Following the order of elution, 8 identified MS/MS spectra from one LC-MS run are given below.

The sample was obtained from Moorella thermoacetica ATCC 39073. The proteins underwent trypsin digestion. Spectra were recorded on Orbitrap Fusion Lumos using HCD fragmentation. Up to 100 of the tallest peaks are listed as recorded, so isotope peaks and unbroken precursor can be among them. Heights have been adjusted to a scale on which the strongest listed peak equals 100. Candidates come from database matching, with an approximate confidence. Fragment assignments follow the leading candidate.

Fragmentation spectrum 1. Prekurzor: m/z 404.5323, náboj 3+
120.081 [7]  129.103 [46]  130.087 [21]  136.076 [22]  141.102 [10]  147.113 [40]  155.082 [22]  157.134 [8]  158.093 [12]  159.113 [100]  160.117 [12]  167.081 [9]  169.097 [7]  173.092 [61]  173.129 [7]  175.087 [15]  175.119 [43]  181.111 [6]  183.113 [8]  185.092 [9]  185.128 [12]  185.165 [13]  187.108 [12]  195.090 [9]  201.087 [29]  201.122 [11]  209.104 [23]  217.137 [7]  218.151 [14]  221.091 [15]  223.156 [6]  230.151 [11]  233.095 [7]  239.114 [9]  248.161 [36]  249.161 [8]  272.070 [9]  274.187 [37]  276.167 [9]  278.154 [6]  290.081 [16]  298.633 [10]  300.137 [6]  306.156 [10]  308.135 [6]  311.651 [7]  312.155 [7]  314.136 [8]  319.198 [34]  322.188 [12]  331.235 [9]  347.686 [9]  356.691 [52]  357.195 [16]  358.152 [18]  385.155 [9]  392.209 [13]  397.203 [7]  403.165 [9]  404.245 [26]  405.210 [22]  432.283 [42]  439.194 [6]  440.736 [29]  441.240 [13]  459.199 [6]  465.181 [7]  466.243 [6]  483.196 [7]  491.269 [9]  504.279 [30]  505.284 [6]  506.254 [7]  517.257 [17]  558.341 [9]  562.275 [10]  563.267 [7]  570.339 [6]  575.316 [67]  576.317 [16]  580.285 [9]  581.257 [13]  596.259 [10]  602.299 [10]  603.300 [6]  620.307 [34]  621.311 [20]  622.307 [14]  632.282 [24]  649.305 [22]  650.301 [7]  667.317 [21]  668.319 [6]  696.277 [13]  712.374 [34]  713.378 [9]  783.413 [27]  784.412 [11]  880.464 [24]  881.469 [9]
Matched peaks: 575.316 (y(5)); 173.092 (a(2)); 356.691 (y(6)^2); 175.119 (y(1)); 274.187 (y(2)); 712.374 (y(6)); 504.279 (y(4)); 440.736 (y(8)^2); 201.087 (b(2)); 783.413 (y(7)); 880.464 (y(8)); 576.317 (y(5) isotope); 357.195 (y(6)^2 isotope); 392.209 (y(7)^2); 441.240 (y(8)^2 isotope); 158.093 (y(1)-17); 784.412 (y(7) isotope); 306.156 (internal-PAH); 713.378 (y(6) isotope); 347.686 (y(6)-18^2); 881.469 (y(8) isotope); 506.254 (y(9)^2); 439.194 (internal-HATE); 300.137 (internal-MPA); 505.284 (y(4) isotope)
Rank 1: AEMPAHATEVR
ID confidence: 99%
Next best: none in contention
Elemental formula: C50H82N16O17S | Precursor error: -1.1 ppm | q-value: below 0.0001

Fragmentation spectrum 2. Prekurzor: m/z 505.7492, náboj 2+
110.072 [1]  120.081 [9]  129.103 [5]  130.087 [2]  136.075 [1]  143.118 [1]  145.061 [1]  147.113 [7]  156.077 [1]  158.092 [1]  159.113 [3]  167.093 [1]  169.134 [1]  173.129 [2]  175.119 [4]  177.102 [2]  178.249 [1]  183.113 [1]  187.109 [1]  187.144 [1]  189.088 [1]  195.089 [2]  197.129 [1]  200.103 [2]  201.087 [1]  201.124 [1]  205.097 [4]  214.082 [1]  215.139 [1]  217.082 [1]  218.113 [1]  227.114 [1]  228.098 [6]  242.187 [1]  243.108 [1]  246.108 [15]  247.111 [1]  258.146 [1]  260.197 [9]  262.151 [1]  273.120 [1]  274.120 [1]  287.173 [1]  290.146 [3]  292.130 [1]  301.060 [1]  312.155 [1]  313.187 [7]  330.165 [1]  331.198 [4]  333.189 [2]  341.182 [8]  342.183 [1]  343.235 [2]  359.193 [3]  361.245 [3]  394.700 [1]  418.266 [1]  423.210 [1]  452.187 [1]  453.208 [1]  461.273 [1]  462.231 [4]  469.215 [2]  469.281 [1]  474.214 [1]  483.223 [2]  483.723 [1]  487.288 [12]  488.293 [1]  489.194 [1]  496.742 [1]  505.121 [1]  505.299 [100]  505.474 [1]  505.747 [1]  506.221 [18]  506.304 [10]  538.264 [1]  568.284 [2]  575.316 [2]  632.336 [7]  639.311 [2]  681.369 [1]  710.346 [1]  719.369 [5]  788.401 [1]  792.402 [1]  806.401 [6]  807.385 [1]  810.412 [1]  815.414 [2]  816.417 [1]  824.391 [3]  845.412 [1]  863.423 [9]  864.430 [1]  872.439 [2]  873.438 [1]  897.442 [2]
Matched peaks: 863.423 (y(9)); 120.081 (imm F); 632.336 (y(6)); 806.401 (y(8)); 719.369 (y(7)); 175.119 (y(1)); 205.097 (b(2)); 462.231 (y(4)); 575.316 (y(5)); 333.189 (y(3)); 177.102 (a(2)); 845.412 (y(9)-18); 292.130 (b(3)); 864.430 (y(9) isotope); 158.092 (y(1)-17); 496.742 (prec-18^2); 394.700 (y(8)-18^2); 262.151 (y(2)); 505.747 (prec^2); 423.210 (y(9)-18^2); 258.146 (internal-SGL); 274.120 (b(3)-18)
Rank 1: FGSSGLEASR
ID confidence: 99%
Next best: none in contention
Elemental formula: C42H67N13O16 | Precursor error: +1.0 ppm | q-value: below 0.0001
Likely co-fragmented peptide: SVNATSEFR [z=2] - 187.109 (b(2)); 538.264 (y(4)); 639.311 (y(5)); 710.346 (y(6)); 824.391 (y(7))

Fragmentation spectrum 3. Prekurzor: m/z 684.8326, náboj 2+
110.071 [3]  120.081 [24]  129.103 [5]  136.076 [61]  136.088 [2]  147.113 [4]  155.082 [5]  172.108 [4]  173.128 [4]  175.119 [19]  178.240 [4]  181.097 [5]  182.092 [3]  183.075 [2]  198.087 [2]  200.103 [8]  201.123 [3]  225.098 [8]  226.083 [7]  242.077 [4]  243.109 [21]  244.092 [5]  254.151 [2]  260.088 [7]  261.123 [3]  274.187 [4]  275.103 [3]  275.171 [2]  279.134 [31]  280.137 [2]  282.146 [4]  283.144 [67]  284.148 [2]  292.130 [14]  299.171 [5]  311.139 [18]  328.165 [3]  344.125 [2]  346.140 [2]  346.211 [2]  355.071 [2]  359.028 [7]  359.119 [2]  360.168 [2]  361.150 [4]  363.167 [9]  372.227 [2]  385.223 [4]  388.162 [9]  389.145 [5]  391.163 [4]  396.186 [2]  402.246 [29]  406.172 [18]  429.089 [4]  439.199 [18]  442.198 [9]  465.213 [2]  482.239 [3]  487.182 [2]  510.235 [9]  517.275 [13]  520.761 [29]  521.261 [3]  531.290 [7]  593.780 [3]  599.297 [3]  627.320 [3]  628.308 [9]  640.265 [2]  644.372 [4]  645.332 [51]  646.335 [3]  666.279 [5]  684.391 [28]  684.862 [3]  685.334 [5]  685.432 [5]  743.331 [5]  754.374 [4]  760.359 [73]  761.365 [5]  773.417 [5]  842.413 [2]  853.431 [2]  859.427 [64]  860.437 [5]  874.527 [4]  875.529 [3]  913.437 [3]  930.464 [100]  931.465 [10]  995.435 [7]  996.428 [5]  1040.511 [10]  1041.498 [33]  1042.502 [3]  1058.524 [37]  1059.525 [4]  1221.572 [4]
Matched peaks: 930.464 (y(8)); 760.359 (y(6)); 283.144 (a(2)); 859.427 (y(7)); 136.076 (imm Y); 645.332 (y(5)); 1058.524 (y(9)); 1041.498 (y(9)-17); 520.761 (y(9)-18^2); 402.246 (y(3)); 120.081 (imm F); 175.119 (y(1)); 439.199 (b(3)); 311.139 (b(2)); 292.130 (internal-YQ); 517.275 (y(4)); 1040.511 (y(9)-18); 931.465 (y(8) isotope); 363.167 (internal-YQA); 510.235 (b(4)); 628.308 (y(5)-17); 200.103 (internal-QA); 761.365 (y(6) isotope); 743.331 (y(6)-17); 860.437 (y(7) isotope); 244.092 (internal-DQ); 299.171 (internal-QAV); 172.108 (internal-QA-28); 274.187 (y(2)); 1059.525 (y(9) isotope); 385.223 (y(3)-17); 913.437 (y(8)-17); 1042.502 (y(9)-17 isotope); 521.261 (y(9)-18^2 isotope); 646.335 (y(5) isotope); 627.320 (y(5)-18); 482.239 (a(4)); 284.148 (a(2) isotope); 487.182 (internal-DQDQ); 359.119 (internal-DQD)
Rank 1: FYQAVDQDQVR
ID confidence: 99%
Next best: none in contention
Elemental formula: C60H89N17O20 | Precursor error: +2.7 ppm | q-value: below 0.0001

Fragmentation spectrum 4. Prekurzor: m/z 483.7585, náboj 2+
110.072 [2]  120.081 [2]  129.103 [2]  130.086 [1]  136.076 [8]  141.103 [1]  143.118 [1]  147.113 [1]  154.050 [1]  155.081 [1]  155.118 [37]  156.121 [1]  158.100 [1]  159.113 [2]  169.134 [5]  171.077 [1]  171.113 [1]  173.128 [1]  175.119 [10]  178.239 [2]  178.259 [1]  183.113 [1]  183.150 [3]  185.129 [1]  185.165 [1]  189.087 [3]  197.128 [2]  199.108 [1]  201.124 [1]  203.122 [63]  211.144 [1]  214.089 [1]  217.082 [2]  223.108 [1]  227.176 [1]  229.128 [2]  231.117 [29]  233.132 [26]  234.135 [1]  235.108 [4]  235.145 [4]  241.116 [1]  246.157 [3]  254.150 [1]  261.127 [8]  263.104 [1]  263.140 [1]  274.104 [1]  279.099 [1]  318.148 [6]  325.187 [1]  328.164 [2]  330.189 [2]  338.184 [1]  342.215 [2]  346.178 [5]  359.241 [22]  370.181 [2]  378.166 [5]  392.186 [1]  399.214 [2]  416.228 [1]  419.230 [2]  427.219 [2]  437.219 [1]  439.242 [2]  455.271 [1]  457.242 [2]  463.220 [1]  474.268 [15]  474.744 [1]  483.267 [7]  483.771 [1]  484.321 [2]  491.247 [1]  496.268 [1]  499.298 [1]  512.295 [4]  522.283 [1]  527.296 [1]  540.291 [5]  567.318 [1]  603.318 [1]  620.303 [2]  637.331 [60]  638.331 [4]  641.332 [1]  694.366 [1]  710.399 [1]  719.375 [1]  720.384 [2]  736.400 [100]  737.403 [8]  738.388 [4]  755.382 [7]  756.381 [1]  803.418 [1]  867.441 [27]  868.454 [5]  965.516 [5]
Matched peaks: 736.400 (y(6)); 203.122 (a(2)); 637.331 (y(5)); 231.117 (b(2)); 867.441 (y(7)); 359.241 (y(3)); 474.268 (y(4)); 175.119 (y(1)); 136.076 (imm Y); 737.403 (y(6) isotope); 378.166 (internal-VYD); 638.331 (y(5) isotope); 235.145 (internal-VY-28); 246.157 (y(2)); 620.303 (y(5)-17); 229.128 (y(2)-17); 330.189 (b(3)); 457.242 (y(4)-17); 342.215 (y(3)-17); 719.375 (y(6)-17); 279.099 (internal-YD); 263.140 (internal-VY); 463.220 (internal-YDLA); 185.129 (internal-LA)
Rank 1: VMVYDLAR
ID confidence: 99%
Next best: none in contention
Elemental formula: C43H71N11O12S | Precursor error: +2.1 ppm | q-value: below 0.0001
Likely co-fragmented peptide: SEGVIPLNELSHR [z=3] - 217.082 (b(2)); 274.104 (b(3)); 399.214 (y(3)); 512.295 (y(4)); 755.382 (y(6)); 965.516 (y(8))

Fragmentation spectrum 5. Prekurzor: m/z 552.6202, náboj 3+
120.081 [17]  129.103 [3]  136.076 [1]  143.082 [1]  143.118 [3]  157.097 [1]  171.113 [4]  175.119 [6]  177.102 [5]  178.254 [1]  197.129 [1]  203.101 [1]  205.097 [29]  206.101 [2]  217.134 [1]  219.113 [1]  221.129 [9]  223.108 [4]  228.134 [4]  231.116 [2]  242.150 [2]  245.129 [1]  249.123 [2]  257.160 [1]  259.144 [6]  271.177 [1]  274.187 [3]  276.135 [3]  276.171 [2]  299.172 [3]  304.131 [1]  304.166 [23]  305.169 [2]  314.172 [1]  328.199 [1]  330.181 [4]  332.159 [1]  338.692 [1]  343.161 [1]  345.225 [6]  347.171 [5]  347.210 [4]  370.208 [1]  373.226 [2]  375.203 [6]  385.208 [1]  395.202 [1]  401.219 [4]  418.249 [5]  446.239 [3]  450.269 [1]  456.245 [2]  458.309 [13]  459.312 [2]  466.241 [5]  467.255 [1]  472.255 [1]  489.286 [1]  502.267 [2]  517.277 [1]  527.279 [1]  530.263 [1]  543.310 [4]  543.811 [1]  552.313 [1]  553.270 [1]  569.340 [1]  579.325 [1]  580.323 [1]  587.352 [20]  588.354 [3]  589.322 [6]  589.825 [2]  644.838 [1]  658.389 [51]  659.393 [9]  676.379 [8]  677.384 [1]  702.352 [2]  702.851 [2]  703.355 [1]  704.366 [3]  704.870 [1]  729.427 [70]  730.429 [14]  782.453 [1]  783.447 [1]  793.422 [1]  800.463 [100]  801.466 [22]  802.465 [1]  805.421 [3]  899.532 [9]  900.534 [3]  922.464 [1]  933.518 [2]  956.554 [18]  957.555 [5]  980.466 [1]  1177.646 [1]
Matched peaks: 120.081 (imm F); 221.129 (a(2)); 676.379 (y(6)); 175.119 (y(1)); 589.322 (y(10)^2); 466.241 (y(4)); 330.181 (y(6)-17^2); 805.421 (y(7)); 704.366 (y(12)^2); 249.123 (b(2)); 589.825 (y(10)^2 isotope); 933.518 (y(8)); 677.384 (y(6) isotope); 136.076 (imm Y); 579.325 (y(5)); 1177.646 (y(10)); 644.838 (y(11)-18^2); 704.870 (y(12)^2 isotope); 530.263 (b(9)-18^2); 395.202 (y(3)); 332.159 (b(3)-18); 338.692 (y(6)^2); 980.466 (b(8))
Rank 1: TFTEPFKEPIAYGR
ID confidence: 90%
Next best: none in contention
Elemental formula: C78H114N18O22 | Precursor error: +2.0 ppm | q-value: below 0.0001
Likely co-fragmented peptide: FGVAAAELAVR [z=2] - 205.097 (b(2)); 274.187 (y(2)); 304.166 (b(3)); 345.225 (y(3)); 375.203 (b(4)); 446.239 (b(5)); 458.309 (y(4)); 517.277 (b(6)); 587.352 (y(5)); 658.389 (y(6)); 729.427 (y(7)); 800.463 (y(8)); 899.532 (y(9)); 956.554 (y(10))

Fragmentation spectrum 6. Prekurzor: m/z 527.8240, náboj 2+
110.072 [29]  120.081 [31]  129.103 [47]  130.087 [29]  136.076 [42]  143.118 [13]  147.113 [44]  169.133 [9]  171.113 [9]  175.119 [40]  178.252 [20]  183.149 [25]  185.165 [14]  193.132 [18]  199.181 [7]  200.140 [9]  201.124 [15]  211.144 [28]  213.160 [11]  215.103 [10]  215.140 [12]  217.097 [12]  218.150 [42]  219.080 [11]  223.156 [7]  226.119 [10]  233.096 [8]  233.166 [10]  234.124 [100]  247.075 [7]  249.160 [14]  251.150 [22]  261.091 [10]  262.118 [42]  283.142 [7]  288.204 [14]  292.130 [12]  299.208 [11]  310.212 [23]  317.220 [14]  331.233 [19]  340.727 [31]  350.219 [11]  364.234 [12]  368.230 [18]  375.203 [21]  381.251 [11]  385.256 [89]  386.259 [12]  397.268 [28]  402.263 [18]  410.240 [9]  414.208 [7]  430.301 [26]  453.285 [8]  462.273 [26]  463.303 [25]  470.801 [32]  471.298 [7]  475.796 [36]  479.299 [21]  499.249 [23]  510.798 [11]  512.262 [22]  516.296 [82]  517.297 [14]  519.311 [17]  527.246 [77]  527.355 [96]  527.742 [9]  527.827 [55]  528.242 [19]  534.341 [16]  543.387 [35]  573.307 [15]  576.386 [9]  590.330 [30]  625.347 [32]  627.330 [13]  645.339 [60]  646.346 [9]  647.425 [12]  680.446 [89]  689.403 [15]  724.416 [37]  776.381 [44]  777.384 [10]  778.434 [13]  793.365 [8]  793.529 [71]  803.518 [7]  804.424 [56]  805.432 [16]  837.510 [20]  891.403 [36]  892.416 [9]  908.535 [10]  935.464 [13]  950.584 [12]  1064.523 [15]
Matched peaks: 234.124 (a(2)); 680.446 (y(6)); 793.529 (y(7)); 527.827 (prec^2); 129.103 (y(1)-18); 147.113 (y(1)); 218.150 (y(2)); 262.118 (b(2)); 724.416 (b(6)); 543.387 (y(5)); 470.801 (y(8)^2); 625.347 (b(5)); 340.727 (y(6)^2); 120.081 (imm F); 130.087 (y(1)-17); 110.072 (imm H); 397.268 (y(7)^2); 430.301 (y(4)); 463.303 (internal-LHLV); 512.262 (b(4)); 375.203 (b(3)); 331.233 (y(3)); 519.311 (prec-17^2); 201.124 (y(2)-17); 364.234 (internal-LHL); 350.219 (internal-HLV); 908.535 (b(8)); 200.140 (y(2)-18)
Rank 1: NFLHLVLAK
ID confidence: 99%
Next best: none in contention
Elemental formula: C51H83N13O11 | Precursor error: -0.1 ppm | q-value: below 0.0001

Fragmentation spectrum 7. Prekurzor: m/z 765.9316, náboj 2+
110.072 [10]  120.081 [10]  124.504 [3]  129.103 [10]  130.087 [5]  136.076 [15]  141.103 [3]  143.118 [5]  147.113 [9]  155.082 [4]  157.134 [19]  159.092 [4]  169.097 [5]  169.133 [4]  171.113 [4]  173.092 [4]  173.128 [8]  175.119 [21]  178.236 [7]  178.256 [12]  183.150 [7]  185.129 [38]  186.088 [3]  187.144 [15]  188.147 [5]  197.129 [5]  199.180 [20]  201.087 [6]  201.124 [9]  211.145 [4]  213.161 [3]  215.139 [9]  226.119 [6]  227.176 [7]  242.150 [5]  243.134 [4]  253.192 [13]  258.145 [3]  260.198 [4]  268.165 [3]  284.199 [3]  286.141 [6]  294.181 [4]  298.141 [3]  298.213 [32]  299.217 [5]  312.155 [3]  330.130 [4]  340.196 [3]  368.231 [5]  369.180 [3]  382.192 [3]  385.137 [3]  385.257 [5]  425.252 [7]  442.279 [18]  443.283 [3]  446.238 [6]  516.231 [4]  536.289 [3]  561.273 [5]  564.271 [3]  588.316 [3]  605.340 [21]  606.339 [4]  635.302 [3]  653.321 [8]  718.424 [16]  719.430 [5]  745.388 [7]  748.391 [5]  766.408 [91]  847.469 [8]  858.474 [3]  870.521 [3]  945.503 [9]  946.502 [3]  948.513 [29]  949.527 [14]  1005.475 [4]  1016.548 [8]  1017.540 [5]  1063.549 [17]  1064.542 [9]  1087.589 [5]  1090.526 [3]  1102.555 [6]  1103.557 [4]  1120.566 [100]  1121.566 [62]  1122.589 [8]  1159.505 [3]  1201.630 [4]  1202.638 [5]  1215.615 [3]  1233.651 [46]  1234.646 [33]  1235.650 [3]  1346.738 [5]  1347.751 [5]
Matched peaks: 1120.566 (y(10)); 1121.566 (y(10) isotope); 1233.651 (y(11)); 185.129 (b(2)); 1234.646 (y(11) isotope); 298.213 (b(3)); 948.513 (y(8)); 605.340 (y(5)); 175.119 (y(1)); 199.180 (internal-II-28); 157.134 (a(2)); 442.279 (y(4)); 1063.549 (y(9)); 718.424 (y(6)); 136.076 (imm Y); 215.139 (internal-EI-28); 847.469 (y(7)); 227.176 (internal-II); 183.150 (internal-PI-28); 425.252 (y(4)-17); 286.141 (internal-IGD); 1102.555 (y(10)-18); 1346.738 (y(12)); 1347.751 (y(12) isotope); 719.430 (y(6) isotope); 385.257 (y(3)); 299.217 (b(3) isotope); 143.118 (internal-IG-28); 368.231 (y(3)-17); 155.082 (internal-GP); 606.339 (y(5) isotope); 1103.557 (y(10)-18 isotope); 243.134 (internal-EI); 211.145 (internal-PI); 171.113 (internal-IG); 588.316 (y(5)-17); 284.199 (internal-IIG); 1235.650 (y(11) 2nd isotope); 268.165 (internal-GPI); 443.283 (y(4) isotope)
Rank 1: LAIIGDTEIYGPIR
ID confidence: 99%
Next best: none in contention
Elemental formula: C70H115N17O21 | Precursor error: +2.2 ppm | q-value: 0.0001

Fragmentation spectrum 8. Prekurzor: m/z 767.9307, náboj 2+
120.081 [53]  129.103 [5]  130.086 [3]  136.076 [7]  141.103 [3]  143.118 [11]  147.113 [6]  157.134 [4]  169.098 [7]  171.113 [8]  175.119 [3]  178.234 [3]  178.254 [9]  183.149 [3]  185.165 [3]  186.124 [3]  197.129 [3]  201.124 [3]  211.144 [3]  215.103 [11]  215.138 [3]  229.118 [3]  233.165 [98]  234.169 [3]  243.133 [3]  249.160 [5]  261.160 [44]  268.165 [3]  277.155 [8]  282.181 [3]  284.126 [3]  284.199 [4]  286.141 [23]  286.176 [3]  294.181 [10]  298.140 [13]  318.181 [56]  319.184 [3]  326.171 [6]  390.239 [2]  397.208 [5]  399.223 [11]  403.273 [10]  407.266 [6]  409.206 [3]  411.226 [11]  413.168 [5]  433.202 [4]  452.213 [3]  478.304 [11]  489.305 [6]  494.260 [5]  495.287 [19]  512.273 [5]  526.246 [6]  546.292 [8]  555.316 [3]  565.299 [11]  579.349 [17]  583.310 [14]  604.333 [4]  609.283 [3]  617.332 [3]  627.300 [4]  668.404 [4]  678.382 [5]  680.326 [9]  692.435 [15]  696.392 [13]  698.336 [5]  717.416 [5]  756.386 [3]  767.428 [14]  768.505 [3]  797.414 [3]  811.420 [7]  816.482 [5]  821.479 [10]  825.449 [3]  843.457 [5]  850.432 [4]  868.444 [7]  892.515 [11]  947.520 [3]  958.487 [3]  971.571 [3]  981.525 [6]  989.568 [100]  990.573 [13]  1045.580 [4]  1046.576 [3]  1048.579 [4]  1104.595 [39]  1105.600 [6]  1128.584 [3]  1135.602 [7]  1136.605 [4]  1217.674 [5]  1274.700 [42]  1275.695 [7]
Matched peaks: 989.568 (y(9)); 233.165 (a(2)); 318.181 (b(3)); 120.081 (imm F); 261.160 (b(2)); 1274.700 (y(12)); 1104.595 (y(10)); 286.141 (internal-GLD); 495.287 (y(9)^2); 579.349 (y(5)); 692.435 (y(6)); 583.310 (internal-PAELTA); 990.573 (y(9) isotope); 298.140 (internal-PAE); 478.304 (y(4)); 143.118 (internal-LG-28); 892.515 (y(8)); 399.223 (internal-LGLD); 411.226 (internal-PAEL); 821.479 (y(7)); 294.181 (y(2)); 171.113 (internal-LG); 277.155 (y(2)-17); 546.292 (b(5)); 1275.695 (y(12) isotope); 169.098 (internal-PA); 407.266 (y(3)); 326.171 (internal-LDP); 147.113 (y(1)); 1105.600 (y(10) isotope); 512.273 (internal-PAELT); 413.168 (internal-DPAE); 1217.674 (y(11)); 129.103 (y(1)-18); 397.208 (internal-LDPA); 284.199 (internal-LGL); 268.165 (internal-LTA-18); 284.126 (internal-DPA); 234.169 (a(2) isotope); 286.176 (internal-LTA); 130.086 (y(1)-17); 243.133 (internal-EL); 1128.584 (b(11)); 229.118 (internal-LD); 141.103 (internal-PA-28); 201.124 (internal-LD-28); 197.129 (internal-LT-18); 215.138 (internal-LT); 319.184 (b(3) isotope); 390.239 (y(3)-17)
Rank 1: FLGLDPAELTALFK
ID confidence: 99%
Next best: none in contention
Elemental formula: C74H115N15O20 | Precursor error: +1.7 ppm | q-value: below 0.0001